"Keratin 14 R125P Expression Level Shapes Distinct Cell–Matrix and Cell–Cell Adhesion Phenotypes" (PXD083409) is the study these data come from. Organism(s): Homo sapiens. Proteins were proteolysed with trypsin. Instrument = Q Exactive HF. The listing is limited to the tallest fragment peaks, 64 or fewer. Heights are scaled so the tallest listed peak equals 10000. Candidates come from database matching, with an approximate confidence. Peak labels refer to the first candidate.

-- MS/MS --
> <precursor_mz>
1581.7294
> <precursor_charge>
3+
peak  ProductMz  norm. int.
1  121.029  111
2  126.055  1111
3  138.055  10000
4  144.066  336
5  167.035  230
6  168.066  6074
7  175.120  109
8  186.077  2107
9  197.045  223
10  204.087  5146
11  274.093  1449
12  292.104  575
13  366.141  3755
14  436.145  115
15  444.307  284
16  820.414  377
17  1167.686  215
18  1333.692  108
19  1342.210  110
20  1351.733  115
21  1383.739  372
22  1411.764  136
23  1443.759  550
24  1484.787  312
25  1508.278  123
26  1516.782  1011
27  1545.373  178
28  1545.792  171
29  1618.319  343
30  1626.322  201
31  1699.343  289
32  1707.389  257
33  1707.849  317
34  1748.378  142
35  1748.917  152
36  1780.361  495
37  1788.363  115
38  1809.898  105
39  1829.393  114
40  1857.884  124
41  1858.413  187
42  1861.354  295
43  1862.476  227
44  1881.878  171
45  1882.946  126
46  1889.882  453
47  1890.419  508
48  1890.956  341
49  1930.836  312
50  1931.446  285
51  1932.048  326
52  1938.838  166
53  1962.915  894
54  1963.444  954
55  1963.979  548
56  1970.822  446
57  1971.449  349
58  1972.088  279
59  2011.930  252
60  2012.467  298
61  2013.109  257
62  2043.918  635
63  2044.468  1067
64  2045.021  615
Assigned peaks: no assignments
Peptide: no reliable match